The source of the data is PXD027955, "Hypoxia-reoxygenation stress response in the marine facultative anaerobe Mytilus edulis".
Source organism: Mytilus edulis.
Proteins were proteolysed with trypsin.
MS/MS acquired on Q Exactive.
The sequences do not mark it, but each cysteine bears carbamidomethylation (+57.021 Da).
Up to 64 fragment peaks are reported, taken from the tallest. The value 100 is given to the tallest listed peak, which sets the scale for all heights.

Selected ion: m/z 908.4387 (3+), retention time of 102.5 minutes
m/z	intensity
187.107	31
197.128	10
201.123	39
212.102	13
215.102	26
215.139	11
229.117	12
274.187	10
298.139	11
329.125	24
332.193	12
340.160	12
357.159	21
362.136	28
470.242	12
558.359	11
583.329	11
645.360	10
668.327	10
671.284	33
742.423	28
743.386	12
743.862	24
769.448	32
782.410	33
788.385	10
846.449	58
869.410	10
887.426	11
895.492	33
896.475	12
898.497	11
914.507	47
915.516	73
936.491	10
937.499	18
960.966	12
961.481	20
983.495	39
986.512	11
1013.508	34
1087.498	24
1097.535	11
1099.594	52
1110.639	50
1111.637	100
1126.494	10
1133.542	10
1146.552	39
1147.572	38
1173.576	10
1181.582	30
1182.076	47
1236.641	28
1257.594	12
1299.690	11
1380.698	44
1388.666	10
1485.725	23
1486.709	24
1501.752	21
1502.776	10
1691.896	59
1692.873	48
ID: DVM(+15.99)PACLNDPTLGSHGFIHLEEVR - 0.99
PTMs: oxidation on M3 | Calculated mass: 2722.2843 Da | Precursor mass error: +3.7 ppm | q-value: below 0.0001 | Protein: EPHX4 (MEDL_55303, A0A8S3ULQ1) | Organism: Mytilus edulis | Measured neutral mass: 2722.294 Da
Annotation:
y15 1691.896
y15^2 846.449
y9 1099.594
y21^2 M+1 1182.076
y12 1380.698
y6 782.410
y7 895.492
int PACLND 671.284
a2 187.107
y21^2 1181.582
y10 1236.641
b3 362.136
b2 215.102
int PAC 329.125
b20-H2O^2 1087.498
y17^2 960.966
b3-CH4SO 298.139
y19^2 1097.535
y5 645.360
y2 274.187